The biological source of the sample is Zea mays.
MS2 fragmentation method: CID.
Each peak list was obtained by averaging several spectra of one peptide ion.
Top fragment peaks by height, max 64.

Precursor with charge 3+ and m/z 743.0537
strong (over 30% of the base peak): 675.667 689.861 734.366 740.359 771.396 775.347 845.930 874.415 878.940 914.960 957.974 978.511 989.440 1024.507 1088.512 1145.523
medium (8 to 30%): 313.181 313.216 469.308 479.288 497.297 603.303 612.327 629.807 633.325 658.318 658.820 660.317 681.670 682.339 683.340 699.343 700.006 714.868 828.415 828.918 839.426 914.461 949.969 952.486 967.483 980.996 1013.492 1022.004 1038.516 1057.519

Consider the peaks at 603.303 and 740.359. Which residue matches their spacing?
That is a gap of 137.056, so it matches histidine (H) (residue mass 137.059).

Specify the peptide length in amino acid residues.
It has 21 residues.

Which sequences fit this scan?
IAQSATNYINLAQVHAAENAK
Posterior probability: 0.99

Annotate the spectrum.
603.303	y6
740.359	y7
839.426	y8
967.483	y9
1038.516	y10
633.325	y12++
689.861	y13++
771.396	y14++
828.415	y15++
878.940	y16++
914.461	y17++
957.974	y18++
1022.004	y19++
681.670	y19+++
1057.519	y20++
313.181	b3
1013.492	y19-NH3++
828.918	y15++ iso1
914.960	y17++ iso1